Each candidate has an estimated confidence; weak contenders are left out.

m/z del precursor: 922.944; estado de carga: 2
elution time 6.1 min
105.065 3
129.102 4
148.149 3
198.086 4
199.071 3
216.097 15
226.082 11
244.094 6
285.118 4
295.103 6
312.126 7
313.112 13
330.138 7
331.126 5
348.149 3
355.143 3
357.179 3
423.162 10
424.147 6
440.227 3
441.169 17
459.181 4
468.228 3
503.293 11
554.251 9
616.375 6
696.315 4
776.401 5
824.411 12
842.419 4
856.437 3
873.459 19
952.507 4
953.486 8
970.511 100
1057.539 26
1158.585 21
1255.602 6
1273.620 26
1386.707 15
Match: ENSQLDTSPPC(+57.02)LGGNKK (0.99)
Molecular formula: C75H125N23O29S; Theoretical neutral mass: 1843.8734 Da; Cleavages seen: 11 of 16; Stretches of unproven order: E1-N2, G13-K17
Peaks accounted for:
129.102  y1-18
216.097  a2
226.082  b2-18
244.094  b2
313.112  b3-18
330.138  internal NSQ
331.126  b3
355.143  internal PPC(+57.02)
357.179  internal QLD
441.169  b4-18
459.181  b4
468.228  internal PPC(+57.02)L
503.293  y5
554.251  b5-18
616.375  y6
776.401  y7
856.437  y8-17
873.459  y8
953.486  y9-17
970.511  y9
1057.539  y10
1158.585  y11
1255.602  y12-18
1273.620  y12
1386.707  y13

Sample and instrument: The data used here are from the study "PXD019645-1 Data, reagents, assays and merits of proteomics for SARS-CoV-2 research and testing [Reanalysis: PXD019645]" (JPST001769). Enzymatic digestion was performed using trypsin. Data acquired on Orbitrap Fusion Lumos.